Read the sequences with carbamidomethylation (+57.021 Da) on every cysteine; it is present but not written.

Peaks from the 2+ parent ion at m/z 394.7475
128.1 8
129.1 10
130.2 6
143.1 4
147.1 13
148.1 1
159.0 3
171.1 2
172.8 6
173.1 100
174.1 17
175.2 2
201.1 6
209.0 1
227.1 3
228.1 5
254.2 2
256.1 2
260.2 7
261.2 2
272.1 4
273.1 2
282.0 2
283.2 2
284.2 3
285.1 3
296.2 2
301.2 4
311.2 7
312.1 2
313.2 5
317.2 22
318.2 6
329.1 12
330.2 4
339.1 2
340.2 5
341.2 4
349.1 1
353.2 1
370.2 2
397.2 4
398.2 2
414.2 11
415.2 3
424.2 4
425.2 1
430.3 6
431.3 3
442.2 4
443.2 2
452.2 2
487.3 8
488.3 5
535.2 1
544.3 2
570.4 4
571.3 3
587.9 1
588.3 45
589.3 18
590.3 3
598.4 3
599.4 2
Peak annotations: y1-H2O at 129.1 | y1 at 147.1 | a2 at 173.1 | b2 at 201.1 | y2 at 260.2 | b3-H2O at 284.2 | y3 at 317.2 | y4 at 430.3 | y5 at 487.3 | y6-H2O at 570.4 | y6 at 588.3 | y6 iso1 at 589.3
Candidate peptides:
  SITGLGLK - confident
Mods: none
Chemical formula: C35H65N9O11
Error: +0.1 ppm
Explained intensity: 56%
Bond coverage: 6 of 7
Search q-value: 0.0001
Source protein: Large ribosomal subunit protein bL12 (rplL, Q119S9)
Taxon: Trichodesmium erythraeum
Neutral mass: 787.480 Da
Order taken from the database: S1-I2

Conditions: In terms of species, the sample is from Trichodesmium erythraeum IMS101. The sample: strain: IMS101. The sample was digested using trypsin. The experiment used Orbitrap Fusion as its mass spectrometer. MS2 resolution: low (0.5 m/z tolerance).